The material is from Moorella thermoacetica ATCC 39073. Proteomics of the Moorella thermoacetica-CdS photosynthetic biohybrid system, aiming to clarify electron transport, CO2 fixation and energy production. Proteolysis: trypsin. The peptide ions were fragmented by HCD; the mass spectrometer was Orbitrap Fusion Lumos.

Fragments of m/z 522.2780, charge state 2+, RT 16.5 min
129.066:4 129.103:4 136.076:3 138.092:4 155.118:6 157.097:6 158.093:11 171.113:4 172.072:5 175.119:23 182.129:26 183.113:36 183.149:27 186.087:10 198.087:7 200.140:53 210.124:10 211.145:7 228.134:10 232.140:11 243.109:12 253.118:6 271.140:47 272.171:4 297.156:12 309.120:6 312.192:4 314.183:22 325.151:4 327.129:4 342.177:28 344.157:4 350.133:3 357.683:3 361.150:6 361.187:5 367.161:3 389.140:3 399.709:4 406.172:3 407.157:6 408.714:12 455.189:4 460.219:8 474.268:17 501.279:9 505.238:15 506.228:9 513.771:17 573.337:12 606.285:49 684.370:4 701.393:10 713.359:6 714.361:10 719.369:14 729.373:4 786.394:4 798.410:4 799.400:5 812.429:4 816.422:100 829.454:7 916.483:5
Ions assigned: 158.093: y1-NH3; 175.119: y1; 183.149: internal PI-CO; 200.140: a2; 210.124: b2-H2O; 211.145: internal PI; 228.134: b2; 312.192: internal PIT; 399.709: y7-H2O++; 408.714: y7++; 505.238: y4; 606.285: y5; 719.369: y6; 798.410: y7-H2O; 799.400: y7-NH3; 816.422: y7
Top hit: QVPITSQDR (99%)
Elemental formula: C43H74N14O16; Precursor mass error: +0.7 ppm; Intensity explained: 44%; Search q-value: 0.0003
Likely interfering peptide: QSQQVLEGR [z=2] - 232.140: y2; 344.157: b3; 474.268: y4; 573.337: y5; 684.370: b6; 701.393: y6; 829.454: y7; 916.483: y8